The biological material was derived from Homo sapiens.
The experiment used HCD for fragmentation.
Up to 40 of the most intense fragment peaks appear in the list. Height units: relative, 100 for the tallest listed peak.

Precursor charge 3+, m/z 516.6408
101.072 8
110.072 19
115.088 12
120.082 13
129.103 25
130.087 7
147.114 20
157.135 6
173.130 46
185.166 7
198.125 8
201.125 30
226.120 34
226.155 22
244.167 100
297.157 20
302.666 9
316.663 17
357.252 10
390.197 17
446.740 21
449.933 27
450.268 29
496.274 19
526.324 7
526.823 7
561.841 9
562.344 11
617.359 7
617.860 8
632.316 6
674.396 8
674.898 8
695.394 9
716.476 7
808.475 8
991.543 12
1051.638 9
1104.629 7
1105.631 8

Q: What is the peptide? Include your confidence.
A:
#1 ISPQAPTHFLVIPK, 99%

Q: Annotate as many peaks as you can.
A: 147.114: y1, 244.167: y2, 357.252: y3, 716.476: y6, 1051.638: y9, 526.324: y9^2, 561.841: y10^2, 674.396: y12^2, 449.933: y12^3, 201.125: b2, 129.103: y1-18, 130.087: y1-17, 226.155: y2-18, 617.359: y11-17^2, 173.130: a2, 198.125: PQ-28 internal, 226.120: PQ internal, 297.157: PQA internal, 632.316: PQAPTH internal, 695.394: PTHFLV internal, 101.072: immonium Q, 110.072: immonium H, 120.082: immonium F, 450.268: y12^3 M+1, 526.823: y9^2 M+1, 562.344: y10^2 M+1, 617.860: y11-17^2 M+1, 674.898: y12^2 M+1